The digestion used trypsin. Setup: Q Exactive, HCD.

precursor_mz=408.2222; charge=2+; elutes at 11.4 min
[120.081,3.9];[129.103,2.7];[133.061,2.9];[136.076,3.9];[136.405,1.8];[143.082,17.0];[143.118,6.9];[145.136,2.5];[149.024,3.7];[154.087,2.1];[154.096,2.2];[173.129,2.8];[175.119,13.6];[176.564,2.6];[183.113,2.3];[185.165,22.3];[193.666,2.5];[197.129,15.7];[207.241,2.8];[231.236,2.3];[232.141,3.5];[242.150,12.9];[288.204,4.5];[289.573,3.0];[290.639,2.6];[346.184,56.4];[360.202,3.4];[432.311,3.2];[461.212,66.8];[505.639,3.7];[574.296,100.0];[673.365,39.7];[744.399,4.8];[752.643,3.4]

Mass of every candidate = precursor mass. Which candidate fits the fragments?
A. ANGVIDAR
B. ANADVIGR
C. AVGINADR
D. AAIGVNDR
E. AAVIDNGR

Answer E: AAVIDNGR. b and y ions matched to peaks: 2 for A, 3 for B, 2 for C, 4 for D and 9 for E.

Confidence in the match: very high, 99%
Interpreted peaks:
574.296,y5
461.212,y4
346.184,y3
673.365,y6
143.082,b2
175.119,y1
242.150,b3
744.399,y7
232.141,y2